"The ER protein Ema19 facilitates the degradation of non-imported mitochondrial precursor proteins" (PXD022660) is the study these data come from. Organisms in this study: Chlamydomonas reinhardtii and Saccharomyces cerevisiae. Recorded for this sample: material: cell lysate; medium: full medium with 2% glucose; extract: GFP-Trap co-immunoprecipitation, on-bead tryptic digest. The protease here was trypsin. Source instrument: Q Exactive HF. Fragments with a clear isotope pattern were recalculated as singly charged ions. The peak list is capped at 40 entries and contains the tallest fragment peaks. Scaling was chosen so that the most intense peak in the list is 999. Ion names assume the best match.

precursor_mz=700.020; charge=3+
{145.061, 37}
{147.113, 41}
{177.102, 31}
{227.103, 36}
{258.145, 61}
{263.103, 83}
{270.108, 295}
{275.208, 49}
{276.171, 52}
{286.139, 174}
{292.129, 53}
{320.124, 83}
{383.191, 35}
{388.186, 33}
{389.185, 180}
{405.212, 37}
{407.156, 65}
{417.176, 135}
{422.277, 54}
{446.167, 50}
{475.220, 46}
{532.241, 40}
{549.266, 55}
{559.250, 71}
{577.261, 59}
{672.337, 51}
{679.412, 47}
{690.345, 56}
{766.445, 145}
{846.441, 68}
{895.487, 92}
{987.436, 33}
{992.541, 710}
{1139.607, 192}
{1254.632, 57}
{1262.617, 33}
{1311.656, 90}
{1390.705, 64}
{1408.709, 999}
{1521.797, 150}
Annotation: 147.11 -> y1 +K; 275.21 -> y2 +K; 422.28 -> y3 +F; 679.41 -> y6 +GSI; 766.45 -> y7 +S; 895.49 -> y8 +E; 992.54 -> y9 +P; 1139.61 -> y10 +F; 1254.63 -> y11 +D; 1311.66 -> y12 +G; 1408.71 -> y13 +P; 1521.80 -> y14 +L; 145.06 -> b2 +SG; 292.13 -> b3 +F; 407.16 -> b4 +D; 577.26 -> b6 +GL; 690.35 -> b7 +L; 1390.71 -> y13-H2O; 446.17 -> b5-H2O; 559.25 -> b6-H2O; 672.34 -> b7-H2O; 549.27 -> a6; 227.10 -> int. PE; 258.15 -> int. GSI; 263.10 -> int. FD; 270.11 -> int. PGD; 276.17 -> int. FK; 286.14 -> int. DGL; 320.12 -> int. GFD; 383.19 -> int. LPGD; 405.21 -> int. GSIF; 417.18 -> int. PGDF
Suggested sequence: SGFDGLLPGDFPESGSIFKK
Confidence: very high, 99%
Other possibilities: none found
Elemental formula: C97H144N22O30 | Matched intensity: 90% | Bonds covered: 15 of 19 | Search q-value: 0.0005 | Measured neutral mass: 2097.038 Da | Order not shown by the fragments: S1-G2, G5-L6, G15-I17